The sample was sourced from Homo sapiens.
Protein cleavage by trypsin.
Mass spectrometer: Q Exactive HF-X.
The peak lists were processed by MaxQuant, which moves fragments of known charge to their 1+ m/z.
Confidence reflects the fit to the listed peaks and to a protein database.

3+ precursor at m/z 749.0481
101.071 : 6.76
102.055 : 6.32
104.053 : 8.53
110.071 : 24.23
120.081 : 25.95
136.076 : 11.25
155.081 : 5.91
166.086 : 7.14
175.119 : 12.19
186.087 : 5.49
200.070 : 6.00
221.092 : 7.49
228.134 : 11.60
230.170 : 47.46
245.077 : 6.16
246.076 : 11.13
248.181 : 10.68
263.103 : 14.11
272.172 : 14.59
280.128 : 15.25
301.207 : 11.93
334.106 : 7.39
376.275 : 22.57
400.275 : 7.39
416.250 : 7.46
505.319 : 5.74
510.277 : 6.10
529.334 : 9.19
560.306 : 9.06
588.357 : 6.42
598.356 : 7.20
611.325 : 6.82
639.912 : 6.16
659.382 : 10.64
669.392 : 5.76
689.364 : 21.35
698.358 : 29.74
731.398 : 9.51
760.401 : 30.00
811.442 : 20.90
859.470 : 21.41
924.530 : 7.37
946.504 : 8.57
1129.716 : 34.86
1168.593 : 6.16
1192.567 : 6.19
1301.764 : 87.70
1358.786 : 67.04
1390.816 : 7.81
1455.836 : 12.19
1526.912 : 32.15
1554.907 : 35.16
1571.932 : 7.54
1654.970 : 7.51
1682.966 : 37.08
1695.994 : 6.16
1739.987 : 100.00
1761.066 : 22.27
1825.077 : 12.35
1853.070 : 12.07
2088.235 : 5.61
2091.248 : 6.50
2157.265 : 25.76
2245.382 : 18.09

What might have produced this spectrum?
(tmt)-WLC(cam)AVSMDELLSTTHPR (99%)

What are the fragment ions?
102.055 → imm(E)
104.053 → imm(M)
110.071 → imm(H)
175.119 → y1
230.170 → cleaved tag
272.172 → y2
334.106 → SMD internal
416.250 → b1
510.277 → y4
529.334 → b2
611.325 → y5
689.364 → b3
698.358 → y6
760.401 → b4
811.442 → y7
859.470 → b5
924.530 → y8
946.504 → b6
1168.593 → y10
1192.567 → b8